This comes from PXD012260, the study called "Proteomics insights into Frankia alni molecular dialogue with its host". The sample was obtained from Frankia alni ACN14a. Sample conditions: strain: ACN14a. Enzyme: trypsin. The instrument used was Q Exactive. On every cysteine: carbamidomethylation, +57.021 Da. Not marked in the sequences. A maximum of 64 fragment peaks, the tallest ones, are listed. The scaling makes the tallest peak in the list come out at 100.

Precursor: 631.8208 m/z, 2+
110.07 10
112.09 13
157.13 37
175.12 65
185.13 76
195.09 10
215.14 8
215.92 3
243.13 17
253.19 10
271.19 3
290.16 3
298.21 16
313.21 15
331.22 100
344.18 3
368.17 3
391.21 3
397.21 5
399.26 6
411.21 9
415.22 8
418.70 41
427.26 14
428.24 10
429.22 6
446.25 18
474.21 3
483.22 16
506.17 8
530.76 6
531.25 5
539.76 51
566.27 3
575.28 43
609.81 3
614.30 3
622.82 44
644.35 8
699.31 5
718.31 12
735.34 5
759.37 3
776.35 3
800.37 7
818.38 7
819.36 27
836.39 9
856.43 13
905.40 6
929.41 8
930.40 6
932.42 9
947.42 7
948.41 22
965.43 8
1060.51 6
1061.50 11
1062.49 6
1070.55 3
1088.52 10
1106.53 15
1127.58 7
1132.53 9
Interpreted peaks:
- R-17 immonium, 112.09
- a2, 157.13
- y1, 175.12
- b2, 185.13
- int IE-28, 215.14
- int IE, 243.13
- b3, 298.21
- y2-18, 313.21
- y2, 331.22
- int IET, 344.18
- y6^2, 368.17
- a4, 399.26
- int AIET, 415.22
- y7^2, 418.70
- b4, 427.26
- y3-18, 428.24
- y3-17, 429.22
- y3, 446.25
- y8-18^2, 474.21
- y8^2, 483.22
- y9-18^2, 530.76
- y9-17^2, 531.25
- y9^2, 539.76
- y10-18^2, 566.27
- y10^2, 575.28
- p-18^2, 622.82
- y6-17, 718.31
- y6, 735.34
- y7-18, 818.38
- y7-17, 819.36
- y7, 836.39
- b9, 932.42
- y8-18, 947.42
- y8-17, 948.41
- y8, 965.43
- y9-18, 1060.51
- b10, 1088.52
- y10-17, 1132.53
Hits:
- IAIETSSDDRR	99%
Modifications: none | Formula: C50H87N17O21 | Calculated monoisotopic mass: 1261.6262 Da | Error: +0.6 ppm | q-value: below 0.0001 | Protein: Molecular chaperone Hsp18 (Small heat shock protein) (Hsp18, Q0RIJ5) | Taxon: Frankia alni | Precursor neutral mass: 1261.627 Da | Order not fixed by the main ion series: S6-D8